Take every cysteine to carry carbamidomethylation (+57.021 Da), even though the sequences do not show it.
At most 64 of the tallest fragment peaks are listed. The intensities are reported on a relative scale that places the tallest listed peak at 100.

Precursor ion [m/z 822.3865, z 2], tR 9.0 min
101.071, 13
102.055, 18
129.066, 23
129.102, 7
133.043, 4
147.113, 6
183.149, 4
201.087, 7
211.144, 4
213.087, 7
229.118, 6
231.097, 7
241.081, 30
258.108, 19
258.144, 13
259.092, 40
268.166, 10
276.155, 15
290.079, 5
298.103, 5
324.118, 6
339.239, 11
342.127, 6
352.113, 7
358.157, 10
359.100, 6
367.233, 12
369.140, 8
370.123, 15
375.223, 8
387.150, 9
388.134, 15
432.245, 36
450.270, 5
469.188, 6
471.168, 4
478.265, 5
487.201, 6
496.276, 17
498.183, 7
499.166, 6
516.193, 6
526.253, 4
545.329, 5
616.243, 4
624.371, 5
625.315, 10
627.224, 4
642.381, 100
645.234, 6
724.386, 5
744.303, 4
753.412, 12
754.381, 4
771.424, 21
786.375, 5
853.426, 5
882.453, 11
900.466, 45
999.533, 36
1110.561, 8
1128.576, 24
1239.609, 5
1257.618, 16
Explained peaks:
m/z 147.113: y1 +K
m/z 276.155: y2 +E
m/z 375.223: y3 +V
m/z 432.245: y4 +G
m/z 545.329: y5 +L
m/z 642.381: y6 +P
m/z 771.424: y7 +E
m/z 900.466: y8 +E
m/z 999.533: y9 +V
m/z 1128.576: y10 +E
m/z 1257.618: y11 +E
m/z 129.066: b2 +GA
m/z 258.108: b3 +E
m/z 387.150: b4 +E
m/z 516.193: b5 +E
m/z 645.234: b6 +E
m/z 744.303: b7 +V
m/z 129.102: y1-H2O
m/z 258.144: y2-H2O
m/z 624.371: y6-H2O
m/z 753.412: y7-H2O
m/z 882.453: y8-H2O
m/z 1110.561: y10-H2O
m/z 1239.609: y11-H2O
m/z 369.140: b4-H2O
m/z 498.183: b5-H2O
m/z 627.224: b6-H2O
m/z 101.071: a2
m/z 183.149: int. PL-CO
m/z 201.087: int. AE
m/z 211.144: int. PL
m/z 229.118: int. EV
m/z 231.097: int. EE-CO
m/z 241.081: int. EE-H2O
m/z 259.092: int. EE
m/z 268.166: int. PLG
m/z 358.157: int. EEV
m/z 367.233: int. PLGV
m/z 370.123: int. EEE-H2O
m/z 388.134: int. EEE
m/z 487.201: int. EEEV
m/z 496.276: int. PLGVE
m/z 102.055: Imm-E
Putative peptide: GAEEEEVEEPLGVEK (prob. 0.99)
Error: +0.7 ppm | Bonds covered: 13 of 14 | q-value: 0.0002

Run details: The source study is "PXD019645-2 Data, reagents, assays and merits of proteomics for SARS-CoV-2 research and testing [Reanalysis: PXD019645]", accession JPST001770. Proteolytic enzyme: trypsin. Tandem mass spectra were obtained on Orbitrap Fusion Lumos.